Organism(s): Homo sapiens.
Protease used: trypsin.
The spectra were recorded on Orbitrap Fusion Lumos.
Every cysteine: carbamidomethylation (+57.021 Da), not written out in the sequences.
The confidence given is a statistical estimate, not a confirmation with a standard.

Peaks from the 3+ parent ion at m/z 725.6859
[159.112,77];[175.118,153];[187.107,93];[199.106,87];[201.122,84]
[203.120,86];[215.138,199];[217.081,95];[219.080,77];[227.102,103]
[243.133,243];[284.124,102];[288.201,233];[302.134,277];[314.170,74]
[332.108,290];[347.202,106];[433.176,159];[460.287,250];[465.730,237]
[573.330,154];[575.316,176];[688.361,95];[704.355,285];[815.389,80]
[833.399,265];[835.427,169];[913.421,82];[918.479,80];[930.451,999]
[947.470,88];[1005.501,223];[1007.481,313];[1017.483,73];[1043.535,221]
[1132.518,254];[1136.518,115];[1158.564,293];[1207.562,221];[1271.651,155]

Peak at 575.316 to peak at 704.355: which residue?
The interval measures 129.039 and matches glutamate (E), residue mass 129.043.

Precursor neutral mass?
2174.036 Da [(m/z − 1.00728) × 3].

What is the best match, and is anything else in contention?
VSDMVEDKLDLPEEDITAR
Estimated confidence: 0.99

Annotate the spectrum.
- a2, 159.112
- y1, 175.118
- b2, 187.107
- internal PE-CO, 199.106
- internal IT, 215.138
- internal PE, 227.102
- b3-H2O, 284.124
- b3, 302.134
- y3, 347.202
- b4, 433.176
- y4, 460.287
- y8²⁺, 465.730
- y5, 575.316
- y6, 704.355
- y7-H2O, 815.389
- y7, 833.399
- y8-NH3, 913.421
- y8, 930.451
- b9, 1017.483
- y9, 1043.535
- b10, 1132.518
- y10, 1158.564
- y11, 1271.651

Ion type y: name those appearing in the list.
y1, y3, y4, y5, y6, y7, y8, y9, y10 and y11.

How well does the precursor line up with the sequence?
The computed m/z is 725.6877; the error is therefore -2.5 ppm.